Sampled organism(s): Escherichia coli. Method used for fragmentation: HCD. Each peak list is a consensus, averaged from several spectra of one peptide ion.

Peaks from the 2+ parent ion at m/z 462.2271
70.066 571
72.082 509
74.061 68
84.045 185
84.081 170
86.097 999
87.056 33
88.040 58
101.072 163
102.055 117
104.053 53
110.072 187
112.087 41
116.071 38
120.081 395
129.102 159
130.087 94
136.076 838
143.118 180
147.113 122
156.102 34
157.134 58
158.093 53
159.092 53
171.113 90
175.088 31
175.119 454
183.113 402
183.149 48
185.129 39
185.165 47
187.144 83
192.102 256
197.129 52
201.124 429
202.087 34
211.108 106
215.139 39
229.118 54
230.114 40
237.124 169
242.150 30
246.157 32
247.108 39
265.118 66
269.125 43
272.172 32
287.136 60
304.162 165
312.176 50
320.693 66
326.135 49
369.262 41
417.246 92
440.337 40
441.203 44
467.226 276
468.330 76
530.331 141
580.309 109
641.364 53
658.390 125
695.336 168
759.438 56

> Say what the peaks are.
y1 +R = 175.12, y2 +E = 304.16, y3 +Y = 467.23, y4 +L = 580.31, y5 +D = 695.34, b2 +EV = 229.12, y1-NH3 = 158.09, y2-NH3 = 287.14, b2-H2O = 211.11, b3-H2O = 326.14, a1 = 102.06, a2 = 201.12, Imm-V = 72.08, Imm-E-H2O = 84.05, Imm-L/I = 86.10, Imm-D = 88.04, Imm-R-NH3 = 112.09, Imm-Y = 136.08

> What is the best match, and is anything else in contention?
EVDLYER
How sure: 99%
Next best: none found

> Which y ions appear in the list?
y1, y2, y3, y4 and y5.

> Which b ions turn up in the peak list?
b2.

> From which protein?
Respiratory nitrate reductase 2 beta chain (narY, P19318), residues 288 to 294.

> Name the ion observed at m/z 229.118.
The peak at m/z 229.118 belongs to b2, i.e. the first 2 residues (EV), charge 1+.